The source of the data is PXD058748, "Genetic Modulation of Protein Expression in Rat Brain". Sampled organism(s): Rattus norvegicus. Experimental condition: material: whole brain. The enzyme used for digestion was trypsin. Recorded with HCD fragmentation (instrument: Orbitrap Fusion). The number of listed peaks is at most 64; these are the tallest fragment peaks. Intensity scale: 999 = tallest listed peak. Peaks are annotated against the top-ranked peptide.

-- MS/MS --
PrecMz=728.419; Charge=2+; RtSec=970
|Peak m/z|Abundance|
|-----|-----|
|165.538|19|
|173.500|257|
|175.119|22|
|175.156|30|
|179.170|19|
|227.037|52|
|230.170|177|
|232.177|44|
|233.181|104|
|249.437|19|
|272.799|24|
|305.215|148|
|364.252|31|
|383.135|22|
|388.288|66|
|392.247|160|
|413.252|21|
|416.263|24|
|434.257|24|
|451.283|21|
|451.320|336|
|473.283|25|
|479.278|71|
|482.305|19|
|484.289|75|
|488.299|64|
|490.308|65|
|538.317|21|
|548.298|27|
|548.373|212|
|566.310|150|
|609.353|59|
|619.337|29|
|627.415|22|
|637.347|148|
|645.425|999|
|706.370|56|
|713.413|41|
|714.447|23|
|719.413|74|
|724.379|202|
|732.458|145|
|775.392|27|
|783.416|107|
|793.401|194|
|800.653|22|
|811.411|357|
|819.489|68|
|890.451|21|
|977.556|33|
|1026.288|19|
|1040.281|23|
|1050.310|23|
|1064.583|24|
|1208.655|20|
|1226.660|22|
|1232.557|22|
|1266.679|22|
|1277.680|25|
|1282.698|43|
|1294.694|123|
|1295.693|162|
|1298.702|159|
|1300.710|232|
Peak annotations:
y1 +K[TMTpro]	451.320
y2 +P	548.373
y3 +P	645.425
y4 +S	732.458
y5 +S	819.489
y7 +SA	977.556
y8 +S	1064.583
b1 +[TMTpro]-S	392.247
b2 +S	479.278
b3 +S	566.310
b4 +A	637.347
b5 +S	724.379
b6 +S	811.411
y3-18	627.415
y4-18	714.447
b3-18	548.298
b4-18	619.337
b5-18	706.370
b6-18	793.401
b7-18	890.451
a1	364.252
a2	451.283
a3	538.317
a4	609.353
a6	783.416
prec-18^2	719.413
tag ion	305.215
Potential peptides:
* [TMTpro]-SSSASSPPK[TMTpro]: 99%
Chemical formula: C50[13C]14H108N12[15N]4O21
Intensity explained: 63%
Taxon: Rattus norvegicus
Order not fixed by the main ion series: none